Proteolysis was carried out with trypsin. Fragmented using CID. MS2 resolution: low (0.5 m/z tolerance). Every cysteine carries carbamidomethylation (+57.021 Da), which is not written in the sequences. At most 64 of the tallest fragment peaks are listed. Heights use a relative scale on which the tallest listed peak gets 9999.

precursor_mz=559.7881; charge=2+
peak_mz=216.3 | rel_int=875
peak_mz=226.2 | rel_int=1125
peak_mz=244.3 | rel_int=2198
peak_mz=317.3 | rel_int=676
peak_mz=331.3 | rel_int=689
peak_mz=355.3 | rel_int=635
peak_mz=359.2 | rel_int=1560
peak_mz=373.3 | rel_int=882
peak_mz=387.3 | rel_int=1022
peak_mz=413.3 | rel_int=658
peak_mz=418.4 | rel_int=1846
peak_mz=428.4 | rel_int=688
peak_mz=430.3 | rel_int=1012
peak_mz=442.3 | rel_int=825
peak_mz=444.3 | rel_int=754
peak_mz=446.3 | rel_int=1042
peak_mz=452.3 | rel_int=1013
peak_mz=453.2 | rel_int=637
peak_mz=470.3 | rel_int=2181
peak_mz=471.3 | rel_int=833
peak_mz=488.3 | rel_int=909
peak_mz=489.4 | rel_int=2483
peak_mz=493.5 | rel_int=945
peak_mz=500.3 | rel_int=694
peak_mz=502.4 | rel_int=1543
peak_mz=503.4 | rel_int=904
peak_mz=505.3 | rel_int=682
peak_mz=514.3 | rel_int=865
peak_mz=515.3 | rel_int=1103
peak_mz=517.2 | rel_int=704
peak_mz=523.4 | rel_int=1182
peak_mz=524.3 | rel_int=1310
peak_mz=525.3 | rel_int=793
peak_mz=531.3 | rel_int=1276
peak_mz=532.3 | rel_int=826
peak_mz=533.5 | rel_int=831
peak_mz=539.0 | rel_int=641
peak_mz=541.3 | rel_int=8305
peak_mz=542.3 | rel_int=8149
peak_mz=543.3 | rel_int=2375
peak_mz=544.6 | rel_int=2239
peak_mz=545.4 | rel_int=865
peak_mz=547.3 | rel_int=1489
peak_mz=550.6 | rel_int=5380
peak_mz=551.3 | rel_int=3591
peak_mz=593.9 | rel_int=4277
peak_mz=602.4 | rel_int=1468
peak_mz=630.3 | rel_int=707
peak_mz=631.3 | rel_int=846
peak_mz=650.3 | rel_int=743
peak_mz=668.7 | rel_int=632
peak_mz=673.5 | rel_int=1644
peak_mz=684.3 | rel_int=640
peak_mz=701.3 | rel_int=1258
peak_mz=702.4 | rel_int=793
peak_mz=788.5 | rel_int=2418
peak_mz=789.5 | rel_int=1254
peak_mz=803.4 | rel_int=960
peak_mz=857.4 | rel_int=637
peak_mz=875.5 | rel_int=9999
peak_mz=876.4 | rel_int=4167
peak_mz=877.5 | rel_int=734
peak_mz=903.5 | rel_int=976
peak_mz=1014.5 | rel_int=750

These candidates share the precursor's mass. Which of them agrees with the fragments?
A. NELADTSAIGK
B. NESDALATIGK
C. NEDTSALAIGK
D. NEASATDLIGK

Best fit: B
Ion matches (b and y): 6 for A, 14 for B, 6 for C and 7 for D.

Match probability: 99%
Labelled peaks: 317.3 is y3, 418.4 is y4, 489.4 is y5, 602.4 is y6, 673.5 is y7, 788.5 is y8, 875.5 is y9, 244.3 is b2, 331.3 is b3, 446.3 is b4, 517.2 is b5, 630.3 is b6, 701.3 is b7, 857.4 is y9-18, 500.3 is b5-17, 684.3 is b7-17, 216.3 is a2, 550.6 is parent-18^2, 789.5 is y8 iso1, 876.4 is y9 iso1